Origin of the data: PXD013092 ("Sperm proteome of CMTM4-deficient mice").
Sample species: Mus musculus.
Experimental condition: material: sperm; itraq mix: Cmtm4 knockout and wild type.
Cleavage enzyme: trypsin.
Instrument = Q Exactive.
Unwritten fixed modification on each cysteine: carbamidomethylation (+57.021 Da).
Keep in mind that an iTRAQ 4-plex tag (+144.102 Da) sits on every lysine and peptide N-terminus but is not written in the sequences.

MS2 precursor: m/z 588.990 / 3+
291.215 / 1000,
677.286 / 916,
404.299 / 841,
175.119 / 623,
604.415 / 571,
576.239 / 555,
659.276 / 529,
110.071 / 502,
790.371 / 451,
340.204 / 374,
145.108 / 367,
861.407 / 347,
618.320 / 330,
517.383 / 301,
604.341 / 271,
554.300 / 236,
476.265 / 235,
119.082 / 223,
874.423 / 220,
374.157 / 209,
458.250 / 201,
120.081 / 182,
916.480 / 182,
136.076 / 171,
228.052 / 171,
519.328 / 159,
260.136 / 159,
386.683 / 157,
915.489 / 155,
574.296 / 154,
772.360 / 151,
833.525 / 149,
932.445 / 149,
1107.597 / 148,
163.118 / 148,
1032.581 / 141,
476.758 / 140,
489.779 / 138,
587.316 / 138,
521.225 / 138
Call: GDSGDTLAATQSLLK
Est. probability: 99%
Modified residues: only the fixed ones; Elemental formula: C69[13C]6H129N19[15N]2O27; Share of listed intensity explained: 52%; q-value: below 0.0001; Taxon: Mus musculus; Observed mass: 1763.948 Da; Residues the ladder does not order: G1-D5, T10-Q11
Peak assignments:
291.215 / 1000 "y1+",
677.286 / 916 "b6+",
404.299 / 841 "y2+",
175.119 / 623 "?",
604.415 / 571 "y4+",
576.239 / 555 "b5+",
659.276 / 529 "b6-H2O+",
110.071 / 502 "?",
790.371 / 451 "b7+",
340.204 / 374 "?",
145.108 / 367 "intact tag",
861.407 / 347 "b8+",
618.320 / 330 "?",
517.383 / 301 "y3+",
604.341 / 271 "?",
554.300 / 236 "?",
476.265 / 235 "?",
119.082 / 223 "?",
874.423 / 220 "?",
374.157 / 209 "?",
458.250 / 201 "?",
120.081 / 182 "?",
916.480 / 182 "?",
136.076 / 171 "?",
228.052 / 171 "?",
519.328 / 159 "?",
260.136 / 159 "?",
386.683 / 157 "?",
915.489 / 155 "?",
574.296 / 154 "?",
772.360 / 151 "b7-H2O+",
833.525 / 149 "y6+",
932.445 / 149 "b9+",
1107.597 / 148 "?",
163.118 / 148 "?",
1032.581 / 141 "?",
476.758 / 140 "?",
489.779 / 138 "?",
587.316 / 138 "?",
521.225 / 138 "?"